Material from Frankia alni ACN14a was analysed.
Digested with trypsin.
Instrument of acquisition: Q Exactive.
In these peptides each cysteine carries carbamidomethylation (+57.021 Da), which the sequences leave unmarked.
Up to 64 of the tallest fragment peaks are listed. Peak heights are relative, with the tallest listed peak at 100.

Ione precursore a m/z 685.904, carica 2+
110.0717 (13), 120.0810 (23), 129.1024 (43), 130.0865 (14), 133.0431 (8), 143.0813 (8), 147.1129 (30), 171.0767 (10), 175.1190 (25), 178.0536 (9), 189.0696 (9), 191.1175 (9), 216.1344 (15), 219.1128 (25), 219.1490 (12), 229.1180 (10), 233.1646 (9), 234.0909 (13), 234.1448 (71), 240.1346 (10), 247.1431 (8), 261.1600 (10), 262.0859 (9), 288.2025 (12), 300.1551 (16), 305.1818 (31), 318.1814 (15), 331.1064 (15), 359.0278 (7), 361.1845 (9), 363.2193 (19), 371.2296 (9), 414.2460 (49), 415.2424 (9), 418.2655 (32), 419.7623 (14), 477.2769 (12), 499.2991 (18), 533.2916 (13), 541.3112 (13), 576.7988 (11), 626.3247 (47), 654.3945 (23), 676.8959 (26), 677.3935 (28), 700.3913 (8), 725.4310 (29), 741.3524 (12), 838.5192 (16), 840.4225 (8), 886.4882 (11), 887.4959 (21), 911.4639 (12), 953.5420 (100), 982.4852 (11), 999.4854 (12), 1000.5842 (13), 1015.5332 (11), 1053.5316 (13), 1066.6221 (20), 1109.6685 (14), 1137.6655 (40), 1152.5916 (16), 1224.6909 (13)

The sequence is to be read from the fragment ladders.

Neutral precursor mass: 1369.793 Da, from m/z 685.904 at charge 2+.

y ions: C-terminus first, starting mass water plus a proton (19.018):
y1 147.1129: +128.0951 = K
y2 234.1448: +87.0319 = S
y3 305.1818: +71.0370 = A
y4 418.2655: +113.0837 = L/I
y5 533.2916: +115.0261 = D
From the last y ion to the intact peptide (MH+): 837.51 = a gap (residues unknown)

b series, N-terminal residue first, counted from a proton (1.007):
b 541.3112: +540.3039 = a gap (residues unknown)
b 654.3945: +113.0833 = L/I
b 725.4310: +71.0365 = A
b 838.5192: +113.0882 = L/I
b 953.5420: +115.0228 = D
b 1066.6221: +113.0801 = L/I
b 1137.6655: +71.0434 = A
b 1224.6909: +87.0254 = S
What remains between the final b ion and the whole peptide (MH+, less water)? 128.10 = K

These steps get as far as <540.3039>LALDLASK, leaving the gaps open. Read L as L or I.

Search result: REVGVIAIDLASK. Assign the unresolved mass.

The gap of 540.3039 is REVGV, calculated 540.302.
Its calculated mass is 1369.793 Da, and the precursor gives 1369.793.

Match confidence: very strong, 99%
Identified fragments: 147.1129 y_1 +K, 234.1448 y_2 +S, 305.1818 y_3 +A, 418.2655 y_4 +L, 533.2916 y_5 +D, 541.3112 b_5, 654.3945 b_6 +I, 725.4310 b_7 +A, 363.2193 b_7++, 838.5192 b_8 +I, 419.7623 b_8++, 953.5420 b_9 +D, 477.2769 b_9++, 1066.6221 b_10 +L, 1137.6655 b_11 +A, 1224.6909 b_12 +S, 129.1024 y_1-H2O, 130.0865 y_1-NH3, 216.1344 y_2-H2O, 700.3913 y_7-NH3, 1109.6685 a_11, 676.8959 prec-H2O++, 677.3935 prec-NH3++, 229.1180 internal EV, 300.1551 internal AID